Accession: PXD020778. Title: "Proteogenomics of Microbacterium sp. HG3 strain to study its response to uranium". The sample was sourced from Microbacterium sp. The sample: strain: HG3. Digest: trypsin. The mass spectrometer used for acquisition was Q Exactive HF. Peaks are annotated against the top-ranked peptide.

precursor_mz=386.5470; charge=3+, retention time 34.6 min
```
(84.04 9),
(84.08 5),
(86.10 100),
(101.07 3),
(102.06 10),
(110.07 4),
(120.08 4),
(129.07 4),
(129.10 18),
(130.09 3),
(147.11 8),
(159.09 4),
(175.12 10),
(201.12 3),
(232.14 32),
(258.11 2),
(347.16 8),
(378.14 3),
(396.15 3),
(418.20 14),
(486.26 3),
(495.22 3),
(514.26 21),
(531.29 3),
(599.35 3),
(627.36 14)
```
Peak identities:
* 175.12 = y1 +R
* 232.14 = y2 +G
* 347.16 = y3 +D
* 418.20 = y4 +A
* 531.29 = y5 +L
* 514.26 = b4
* 84.04 = imm(E-H2O)
* 86.10 = imm(L/I)
* 102.06 = imm(E)
Ranking: {"RIDELLADGR": 0.99}
PTMs: none
Mass error: -0.7 ppm
Intensity explained: 70%
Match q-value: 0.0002
Precursor neutral mass: 1156.619 Da
Residues the ladder does not order: R1-E4